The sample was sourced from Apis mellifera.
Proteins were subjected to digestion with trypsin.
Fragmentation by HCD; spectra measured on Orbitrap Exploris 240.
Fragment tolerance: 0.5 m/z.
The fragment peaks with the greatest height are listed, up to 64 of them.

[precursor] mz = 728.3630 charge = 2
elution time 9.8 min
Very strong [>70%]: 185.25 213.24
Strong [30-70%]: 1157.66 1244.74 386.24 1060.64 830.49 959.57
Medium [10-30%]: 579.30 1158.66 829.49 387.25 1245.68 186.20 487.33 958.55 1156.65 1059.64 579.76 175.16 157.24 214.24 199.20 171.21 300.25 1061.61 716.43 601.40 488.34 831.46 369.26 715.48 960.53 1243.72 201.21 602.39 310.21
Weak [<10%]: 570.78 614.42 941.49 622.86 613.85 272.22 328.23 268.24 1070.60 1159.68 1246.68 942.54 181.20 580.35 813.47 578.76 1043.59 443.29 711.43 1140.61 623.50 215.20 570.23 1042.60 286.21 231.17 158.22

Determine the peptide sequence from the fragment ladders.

The precursor has m/z 728.3630 and charge 2+, which gives a neutral mass of 1454.711 Da.

Take water plus a proton (19.018) as the start and read the y series from the C-terminus:
y1 175.16: +156.14 = R
y3 386.24: +211.08 = a gap, perhaps N + P
y4 487.33: +101.09 = T
y5 601.40: +114.07 = N
y6 715.48: +114.08 = N
y7 829.49: +114.01 = N
y8 958.55: +129.06 = E
y9 1059.64: +101.09 = T
y10 1156.65: +97.01 = P
y11 1243.72: +87.07 = S
From the last y ion to the whole peptide (MH+): 212.00 = a gap, perhaps D + P, or L/I + V

b series from the N-terminal end, starting value H+ (1.007):
b2 213.24: +212.23 = a gap, perhaps D + P, or L/I + V
b3 300.25: +87.01 = S
b ion 1070.60: +770.35 = residues not identified by this step
From the final b ion to the whole peptide (MH+ minus water): 367.11 = residues not identified by this step

Partial sequence: [212.23]SPTENNNT[211.08]R.

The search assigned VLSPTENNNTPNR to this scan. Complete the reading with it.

212.23 Da is VL, whose residues add up to 212.152.
211.08 Da is PN, whose residues add up to 211.096.
Total: 1454.711 Da calculated, 1454.711 Da from the precursor.

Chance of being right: 0.99
Fragment ions: 185.25 -> a2 | 213.24 -> b2 | 386.24 -> y3 | 829.49 -> y7 | 487.33 -> y4 | 958.55 -> y8 | 1156.65 -> y10 | 1059.64 -> y9 | 175.16 -> y1 | 157.24 -> y1-H2O | 300.25 -> b3 | 601.40 -> y5 | 369.26 -> y3-NH3 or a4 | 715.48 -> y6 | 1243.72 -> y11 | 941.49 -> y8-NH3 or a9 | 1070.60 -> b10 | 578.76 -> y10++